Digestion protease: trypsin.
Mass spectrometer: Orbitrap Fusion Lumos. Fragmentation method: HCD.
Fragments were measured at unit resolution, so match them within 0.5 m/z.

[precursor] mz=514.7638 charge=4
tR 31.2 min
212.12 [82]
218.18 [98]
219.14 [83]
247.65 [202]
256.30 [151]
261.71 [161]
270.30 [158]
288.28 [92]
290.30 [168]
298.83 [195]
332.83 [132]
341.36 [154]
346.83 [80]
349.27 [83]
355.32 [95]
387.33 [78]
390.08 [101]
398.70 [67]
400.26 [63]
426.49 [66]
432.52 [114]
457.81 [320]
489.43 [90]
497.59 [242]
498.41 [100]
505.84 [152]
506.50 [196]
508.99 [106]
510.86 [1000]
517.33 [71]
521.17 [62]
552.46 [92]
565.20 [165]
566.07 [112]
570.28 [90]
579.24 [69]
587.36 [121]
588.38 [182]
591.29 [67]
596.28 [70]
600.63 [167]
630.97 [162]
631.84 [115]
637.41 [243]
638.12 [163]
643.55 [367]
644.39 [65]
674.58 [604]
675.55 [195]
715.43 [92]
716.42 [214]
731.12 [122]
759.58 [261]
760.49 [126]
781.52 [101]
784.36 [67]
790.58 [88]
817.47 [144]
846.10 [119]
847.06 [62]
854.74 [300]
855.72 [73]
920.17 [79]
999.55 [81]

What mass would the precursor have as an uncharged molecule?
Using (m/z − 1.00728) × 4, the mass is 2055.026 Da.

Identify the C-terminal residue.
Lysine (K)

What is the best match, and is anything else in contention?
KEGSHGLSMLGRPDIEMAK
Confidence: secure

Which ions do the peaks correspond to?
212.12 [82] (n/a)
218.18 [98] (y2)
219.14 [83] (n/a)
247.65 [202] (n/a)
256.30 [151] (n/a)
261.71 [161] (n/a)
270.30 [158] (b5 2+)
288.28 [92] (n/a)
290.30 [168] (n/a)
298.83 [195] (b6 2+)
332.83 [132] (n/a)
341.36 [154] (n/a)
346.83 [80] (n/a)
349.27 [83] (y3)
355.32 [95] (b7 2+)
387.33 [78] (n/a)
390.08 [101] (n/a)
398.70 [67] (b8 2+)
400.26 [63] (n/a)
426.49 [66] (n/a)
432.52 [114] (n/a)
457.81 [320] (n/a)
489.43 [90] (n/a)
497.59 [242] (n/a)
498.41 [100] (n/a)
505.84 [152] (n/a)
506.50 [196] (n/a)
508.99 [106] (y9 2+)
510.86 [1000] (n/a)
517.33 [71] (n/a)
521.17 [62] (n/a)
552.46 [92] (y15 3+)
565.20 [165] (y10 2+)
566.07 [112] (n/a)
570.28 [90] (n/a)
579.24 [69] (b6-NH3)
587.36 [121] (n/a)
588.38 [182] (n/a)
591.29 [67] (y5)
596.28 [70] (b6)
600.63 [167] (y17 3+)
630.97 [162] (y11 2+)
631.84 [115] (n/a)
637.41 [243] (n/a)
638.12 [163] (n/a)
643.55 [367] (y18 3+)
644.39 [65] (n/a)
674.58 [604] (y12 2+)
675.55 [195] (n/a)
715.43 [92] (n/a)
716.42 [214] (n/a)
731.12 [122] (y13 2+)
759.58 [261] (y14 2+)
760.49 [126] (n/a)
781.52 [101] (n/a)
784.36 [67] (n/a)
790.58 [88] (n/a)
817.47 [144] (n/a)
846.10 [119] (n/a)
847.06 [62] (n/a)
854.74 [300] (b16 2+)
855.72 [73] (n/a)
920.17 [79] (b17 2+)
999.55 [81] (n/a)

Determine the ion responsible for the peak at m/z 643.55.
m/z: 643.55 | Ion: y18 3+ | Description: the last 18 residues (EGSHGLSMLGRPDIEMAK), charge 3+

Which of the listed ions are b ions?
b5, b6, b7, b8, b16 and b17.